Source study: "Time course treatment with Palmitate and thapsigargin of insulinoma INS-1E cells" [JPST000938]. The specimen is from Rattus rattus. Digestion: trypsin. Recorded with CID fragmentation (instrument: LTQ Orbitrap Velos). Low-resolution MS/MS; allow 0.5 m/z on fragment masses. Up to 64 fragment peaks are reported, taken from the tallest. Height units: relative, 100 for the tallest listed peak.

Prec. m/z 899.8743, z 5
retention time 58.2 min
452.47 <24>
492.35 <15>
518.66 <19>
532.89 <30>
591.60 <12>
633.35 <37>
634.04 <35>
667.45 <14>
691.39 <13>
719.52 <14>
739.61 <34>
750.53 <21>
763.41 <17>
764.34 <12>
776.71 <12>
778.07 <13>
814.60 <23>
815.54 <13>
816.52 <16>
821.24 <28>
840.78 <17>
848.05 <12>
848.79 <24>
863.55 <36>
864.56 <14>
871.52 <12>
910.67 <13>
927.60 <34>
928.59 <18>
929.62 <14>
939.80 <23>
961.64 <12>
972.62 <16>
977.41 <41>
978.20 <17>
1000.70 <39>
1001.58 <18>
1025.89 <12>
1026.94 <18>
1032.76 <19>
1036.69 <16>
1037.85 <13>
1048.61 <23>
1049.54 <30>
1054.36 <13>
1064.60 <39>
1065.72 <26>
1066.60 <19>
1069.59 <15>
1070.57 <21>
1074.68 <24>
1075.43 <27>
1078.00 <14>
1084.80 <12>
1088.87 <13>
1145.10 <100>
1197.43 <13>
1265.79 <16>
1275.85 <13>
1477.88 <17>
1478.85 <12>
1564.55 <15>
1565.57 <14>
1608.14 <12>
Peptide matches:
  (itraq8)-FSQM(ox)LHPIFEEASDVIK(itraq8)EEYPDK(itraq8)NQVVFAR [firm, 99%]
Modifications: an iTRAQ 8-plex tag on the N-terminus, oxidation on M4, an iTRAQ 8-plex tag on K17 and an iTRAQ 8-plex tag on K23
Calculated monoisotopic mass: 4494.3662 Da
Mass error: -6.9 ppm
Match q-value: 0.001
From protein: Endoplasmic reticulum resident protein 44 (Erp44, A6KJF6)
Order not fixed by the main ion series: S2-Q3, P7-F9, A12-D14, I16-E19, P21-D22, K23-N24, V27-R30
Marked peaks:
mz,ion
452.47,b1
492.35,y4
532.89,b6++
591.60,y5
667.45,b3
719.52,y6
739.61,y10++
814.60,b4
815.54,b4 13C
816.52,y7-NH3
821.24,y11++
840.78,b11++
848.79,y16+++
927.60,b5
928.59,b5 13C
939.80,y19+++
977.41,b14++
1025.89,y21+++
1026.94,b15++
1036.69,a6
1064.60,b6
1065.72,b6 13C
1078.00,b22+++
1145.10,y24+++
1265.79,y8
1477.88,y10
1478.85,y10 13C